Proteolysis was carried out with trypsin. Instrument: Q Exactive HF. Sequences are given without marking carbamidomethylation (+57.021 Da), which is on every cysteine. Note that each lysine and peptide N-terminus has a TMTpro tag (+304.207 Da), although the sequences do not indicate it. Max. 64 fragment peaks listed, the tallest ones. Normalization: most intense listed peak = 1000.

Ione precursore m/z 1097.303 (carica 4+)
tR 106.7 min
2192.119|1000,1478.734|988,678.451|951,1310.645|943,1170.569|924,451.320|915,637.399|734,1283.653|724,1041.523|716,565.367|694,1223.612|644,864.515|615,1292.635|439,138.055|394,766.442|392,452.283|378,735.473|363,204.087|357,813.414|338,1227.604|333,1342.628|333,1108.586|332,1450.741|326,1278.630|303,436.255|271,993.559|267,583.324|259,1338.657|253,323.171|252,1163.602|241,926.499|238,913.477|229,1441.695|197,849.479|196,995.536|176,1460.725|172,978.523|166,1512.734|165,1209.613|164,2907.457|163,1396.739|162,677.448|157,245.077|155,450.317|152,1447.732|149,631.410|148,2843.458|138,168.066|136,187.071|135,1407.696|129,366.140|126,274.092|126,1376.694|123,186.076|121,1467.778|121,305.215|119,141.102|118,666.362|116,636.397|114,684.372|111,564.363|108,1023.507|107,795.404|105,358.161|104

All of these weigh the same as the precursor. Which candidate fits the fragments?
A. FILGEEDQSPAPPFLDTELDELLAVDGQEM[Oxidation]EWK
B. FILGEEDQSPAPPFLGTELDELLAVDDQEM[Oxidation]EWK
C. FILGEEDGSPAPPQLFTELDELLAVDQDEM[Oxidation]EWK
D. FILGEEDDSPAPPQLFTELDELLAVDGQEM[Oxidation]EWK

FILGEEDDSPAPPQLFTELDELLAVDGQEM[Oxidation]EWK, candidate D. How many b and y ions does each candidate match? 17 for A, 12 for B, 11 for C and 21 for D.

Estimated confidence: 0.99
Peak annotations: 451.320 is y(1) | 637.399 is y(2) | 766.442 is y(3) | 913.477 is y(4) | 1170.569 is y(6) | 1227.604 is y(7) | 1342.628 is y(8) | 1441.695 is y(9) | 1512.734 is y(10) | 813.414 is y(11)^2 | 452.283 is b(1) | 565.367 is b(2) | 678.451 is b(3) | 735.473 is b(4) | 864.515 is b(5) | 993.559 is b(6) | 1108.586 is b(7) | 1223.612 is b(8) | 1310.645 is b(9) | 1407.696 is b(10) | 1478.734 is b(11) | 849.479 is y(4)-64 | 978.523 is y(5)-64 | 1163.602 is y(7)-64 | 1278.630 is y(8)-64 | 1292.635 is b(9)-18 | 1460.725 is b(11)-18 | 1450.741 is a(11) | 187.071 is int(GE) | 245.077 is int(ED) | 323.171 is int(PPQ) | 358.161 is int(ELD) | 436.255 is int(PPQL) | 583.324 is int(PPQLF) | 684.372 is int(PPQLFT) | 305.215 is cleaved tag